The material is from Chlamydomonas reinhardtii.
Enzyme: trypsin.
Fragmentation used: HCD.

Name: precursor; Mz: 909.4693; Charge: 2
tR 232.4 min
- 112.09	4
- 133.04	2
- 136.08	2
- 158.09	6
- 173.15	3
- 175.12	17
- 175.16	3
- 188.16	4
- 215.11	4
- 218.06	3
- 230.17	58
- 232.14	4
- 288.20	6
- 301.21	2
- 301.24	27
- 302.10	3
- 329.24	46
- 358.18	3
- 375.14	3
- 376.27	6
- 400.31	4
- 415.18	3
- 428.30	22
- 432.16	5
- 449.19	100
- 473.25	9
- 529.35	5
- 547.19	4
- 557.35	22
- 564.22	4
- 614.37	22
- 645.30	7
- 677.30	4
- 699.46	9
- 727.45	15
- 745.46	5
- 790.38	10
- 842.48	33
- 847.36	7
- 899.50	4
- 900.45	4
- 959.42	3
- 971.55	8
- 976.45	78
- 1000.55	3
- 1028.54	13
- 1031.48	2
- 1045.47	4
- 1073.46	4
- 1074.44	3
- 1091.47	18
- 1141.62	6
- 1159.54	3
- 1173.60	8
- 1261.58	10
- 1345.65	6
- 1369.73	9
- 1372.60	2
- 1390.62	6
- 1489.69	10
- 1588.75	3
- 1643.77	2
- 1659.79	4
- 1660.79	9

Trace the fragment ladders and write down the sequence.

Precursor m/z = 909.4693, charge = 2+, neutral mass = 1816.924 Da.

y ions: C-terminus first, starting mass water plus a proton (19.018):
y1 175.12: +156.10 = R
y2 232.14: +57.02 = G
y4 449.19: +217.05 = a gap that may be C(+57.02) + G (this step gives no order)
y5 564.22: +115.03 = D
y6 677.30: +113.08 = L/I
y7 790.38: +113.08 = L/I
y? 976.45: +186.07 = a gap that may be W, or A + D, or E + G (this step gives no order)
y? 1091.47: +115.02 = tentatively D
y? 1261.58: +170.11 = a gap that may be A + V, or G + L/I (this step gives no order)
y? 1390.62: +129.04 = E
y? 1489.69: +99.07 = V
From the last y ion to the intact peptide (MH+): 328.24 = V with the terminal +229.16

b ions: N-terminus first, starting mass one proton (1.007):
b1 329.24: +328.23 = V with the terminal +229.16
b2 428.30: +99.06 = V
b3 557.35: +129.05 = E
b4 614.37: +57.02 = G
b5 727.45: +113.08 = L/I
b6 842.48: +115.03 = tentatively D
b7 899.50: +57.02 = G
b8 1028.54: +129.04 = E
b9 1141.62: +113.08 = L/I
b11 1369.73: +228.11 = a gap that may be D + L/I, or E + V, or M + P (this step gives no order)

So far the sequence reads [+229.1629]-VVEGL{115.03}GELLD{217.05}GR, with masses in place of the unread parts. L = Leu or Ile.

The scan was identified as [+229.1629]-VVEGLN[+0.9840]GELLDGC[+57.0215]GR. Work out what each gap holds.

- N[+0.9840]: calculated 115.027, observed 115.03
- GC[+57.0215]: calculated 217.052, observed 217.05
Total: 1816.919 Da calculated, 1816.924 Da from the precursor.

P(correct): 0.99
Matched peaks: 112.09 = imm. R-NH3 | 133.04 = imm. C(cam) | 158.09 = y1-NH3 | 175.12 = y1 | 215.11 = y2-NH3 | 218.06 = int. GC[+57.0215] | 230.17 = tag ion | 232.14 = y2 | 301.24 = a1 | 302.10 = int. N[+0.9840]GE | 329.24 = b1 | 375.14 = y3-NH3 | 400.31 = a2 | 415.18 = int. EGLN[+0.9840] | 428.30 = b2 | 432.16 = y4-NH3 | 449.19 = y4 | 529.35 = a3 | 547.19 = y5-NH3 | 557.35 = b3 | 564.22 = y5 | 614.37 = b4 | 677.30 = y6 | 699.46 = a5 | 727.45 = b5 | 790.38 = y7 | 842.48 = b6 | 899.50 = b7 | 900.45 = parent-H2O++ | 959.42 = y9-NH3 | 976.45 = y9 | 1000.55 = a8 | 1028.54 = b8 | 1073.46 = y10-H2O | 1074.44 = y10-NH3 | 1091.47 = y10 | 1141.62 = b9 | 1261.58 = y12 | 1369.73 = b11 | 1372.60 = y13-H2O | 1390.62 = y13 | 1489.69 = y14